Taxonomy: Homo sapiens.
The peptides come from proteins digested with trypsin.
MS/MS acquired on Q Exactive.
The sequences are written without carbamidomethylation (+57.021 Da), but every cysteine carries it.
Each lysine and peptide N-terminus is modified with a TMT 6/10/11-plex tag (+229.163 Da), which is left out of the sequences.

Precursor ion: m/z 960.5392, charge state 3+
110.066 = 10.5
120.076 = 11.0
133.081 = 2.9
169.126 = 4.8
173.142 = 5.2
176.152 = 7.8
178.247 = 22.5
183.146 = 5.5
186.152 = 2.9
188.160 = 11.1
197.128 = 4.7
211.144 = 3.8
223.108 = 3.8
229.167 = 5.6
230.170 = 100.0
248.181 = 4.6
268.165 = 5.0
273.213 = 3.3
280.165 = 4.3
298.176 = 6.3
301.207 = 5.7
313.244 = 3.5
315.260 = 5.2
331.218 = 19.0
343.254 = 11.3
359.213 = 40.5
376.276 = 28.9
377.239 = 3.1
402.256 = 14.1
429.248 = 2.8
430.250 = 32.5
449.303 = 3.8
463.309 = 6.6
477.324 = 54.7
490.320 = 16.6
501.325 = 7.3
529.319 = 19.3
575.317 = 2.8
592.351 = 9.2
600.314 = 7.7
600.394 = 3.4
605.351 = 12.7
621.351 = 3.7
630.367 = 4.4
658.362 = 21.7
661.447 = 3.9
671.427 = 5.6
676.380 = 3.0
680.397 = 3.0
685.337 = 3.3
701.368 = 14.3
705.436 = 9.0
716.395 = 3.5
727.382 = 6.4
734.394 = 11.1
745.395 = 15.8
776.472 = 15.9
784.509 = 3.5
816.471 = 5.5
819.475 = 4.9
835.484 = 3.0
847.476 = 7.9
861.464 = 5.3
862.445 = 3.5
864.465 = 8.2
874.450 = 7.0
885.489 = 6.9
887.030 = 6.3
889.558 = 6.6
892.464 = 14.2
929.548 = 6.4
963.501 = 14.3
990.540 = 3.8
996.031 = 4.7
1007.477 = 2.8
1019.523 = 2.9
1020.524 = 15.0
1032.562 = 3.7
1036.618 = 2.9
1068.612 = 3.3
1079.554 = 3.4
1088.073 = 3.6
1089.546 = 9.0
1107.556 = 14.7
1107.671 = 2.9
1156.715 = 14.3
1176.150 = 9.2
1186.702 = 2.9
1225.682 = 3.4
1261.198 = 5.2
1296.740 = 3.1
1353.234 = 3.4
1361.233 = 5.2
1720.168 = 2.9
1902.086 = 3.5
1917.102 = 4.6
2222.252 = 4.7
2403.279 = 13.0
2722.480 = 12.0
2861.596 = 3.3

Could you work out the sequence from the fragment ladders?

For precursor m/z 960.5392 and charge 3+: neutral mass 2878.596 Da.

y ions read from the C-terminal end; the starting point is water plus a proton (19.018):
y1 376.276: +357.258 = K(+229.16)
y2 477.324: +101.048 = T
y3 592.351: +115.027 = D
y4 705.436: +113.085 = L/I
y5 776.472: +71.036 = A
y6 889.558: +113.086 = L/I
y? 1156.715: +267.157 = a gap of unknown composition
y? 1917.102: +760.387 = a gap of unknown composition
y? 2222.252: +305.150 = a gap of unknown composition
Subtract the last y ion from the whole peptide (MH+): 657.35 = a gap of unknown composition

For the b series, read from the N-terminus and start from a proton (1.007):
b1 359.213: +358.206 = E with the terminal +229.16
b2 430.250: +71.037 = A
b3 529.319: +99.069 = V
b4 658.362: +129.043 = E
b5 745.395: +87.033 = S
b6 892.464: +147.069 = F
b7 963.501: +71.037 = A
b8 1020.524: +57.023 = G
b9 1107.556: +87.032 = S
b? 2403.279: +1295.723 = a gap of unknown composition
The whole peptide (MH+ - H2O) lies 458.31 above the last b ion, matching tentatively K(+229.16) + T, order unknown

Between the cleavages of b 1107.556 and y 1156.715, by the precursor mass: 616.34 = a gap of unknown composition

Combined: EAVESFAGS[616.34 Da][267.157 Da]LALDTK. These steps give only the mass of each gap. Read L as L or I.

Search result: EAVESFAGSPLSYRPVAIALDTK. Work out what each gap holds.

The gap of 616.34 is PLSYR, calculated 616.333.
The gap of 267.157 is PVA, calculated 267.158.
Calculated mass 2878.585 Da; observed 2878.596 Da.

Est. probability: 99%
What each peak is: 376.276 y1 | 477.324 y2 | 592.351 y3 | 705.436 y4 | 776.472 y5 | 889.558 y6 | 1156.715 y9 | 887.030 y14++ | 1917.102 y16 | 2222.252 y19 | 1176.150 y20++ | 1225.682 y21++ | 1261.198 y22++ | 359.213 b1 | 430.250 b2 | 529.319 b3 | 658.362 b4 | 745.395 b5 | 892.464 b6 | 963.501 b7 | 1020.524 b8 | 1107.556 b9 | 862.445 b14++ | 996.031 b17++ | 2403.279 b21 | 727.382 b5-H2O | 874.450 b6-H2O | 1089.546 b9-H2O | 331.218 a1 | 402.256 a2 | 501.325 a3 | 630.367 a4 | 864.465 a6 | 1079.554 a9 | 197.128 internal PV | 211.144 internal PL | 268.165 internal PVA | 280.165 internal SPL-H2O | 298.176 internal SPL | 230.170 intact tag